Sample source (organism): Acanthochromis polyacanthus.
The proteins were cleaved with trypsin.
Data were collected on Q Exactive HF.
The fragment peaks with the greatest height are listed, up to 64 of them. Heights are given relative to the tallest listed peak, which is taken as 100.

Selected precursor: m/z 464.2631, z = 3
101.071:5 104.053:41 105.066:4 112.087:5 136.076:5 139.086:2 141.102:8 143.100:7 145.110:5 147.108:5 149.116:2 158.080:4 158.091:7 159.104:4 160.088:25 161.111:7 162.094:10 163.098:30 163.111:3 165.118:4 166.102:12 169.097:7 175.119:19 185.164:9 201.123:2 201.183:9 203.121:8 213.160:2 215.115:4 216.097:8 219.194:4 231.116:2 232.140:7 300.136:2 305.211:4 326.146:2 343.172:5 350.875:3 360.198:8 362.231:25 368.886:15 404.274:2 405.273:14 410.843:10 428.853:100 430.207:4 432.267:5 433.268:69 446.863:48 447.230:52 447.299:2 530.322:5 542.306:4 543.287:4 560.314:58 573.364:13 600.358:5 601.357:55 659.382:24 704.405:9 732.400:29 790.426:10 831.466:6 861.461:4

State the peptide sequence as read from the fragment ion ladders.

With a charge of 3+, the precursor at m/z 464.2631 amounts to 1389.767 Da as a neutral molecule.

y series read C-terminus first; origin at water plus a proton (19.018):
y1 175.119: +156.101 = R
y2 232.140: +57.021 = G
y3 360.198: +128.058 = Q
y4 447.230: +87.032 = S
y5 560.314: +113.084 = L/I
y6 659.382: +99.068 = V
y7 790.426: +131.044 = M
y8 861.461: +71.035 = A
From the last y ion to the intact peptide (MH+): 529.31 = a gap consistent with P + Q, after taking off the terminal +304.21

Here is the b series, read from the N-terminus and starting from a proton (1.007):
b1 362.231: +361.224 = G with the terminal +304.21
b2 433.268: +71.037 = A
b3 530.322: +97.054 = P
b4 601.357: +71.035 = A
b5 732.400: +131.043 = M
b6 831.466: +99.066 = V

Answer: the peptide is [iTRAQ8plex]-GAPAMVLSQGR, with calculated mass 1389.771 Da. The ladders do not distinguish L from I.

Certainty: very high
Identified fragments:
175.119	y1
232.140	y2
360.198	y3
447.230	y4
560.314	y5
659.382	y6
790.426	y7
861.461	y8
362.231	b1
433.268	b2
530.322	b3
601.357	b4
732.400	b5
831.466	b6
158.091	y1-NH3
215.115	y2-NH3
343.172	y3-NH3
430.207	y4-NH3
542.306	y5-H2O
543.287	y5-NH3
405.273	a2
573.364	a4
704.405	a5
141.102	internal-AP-CO
169.097	internal-AP
185.164	internal-VL-CO
201.123	internal-LS
203.121	internal-MV-CO
213.160	internal-VL
216.097	internal-SQ
231.116	internal-MV
300.136	internal-PAM
101.071	immonium Q
104.053	immonium M
112.087	immonium R-NH3
305.211	tag ion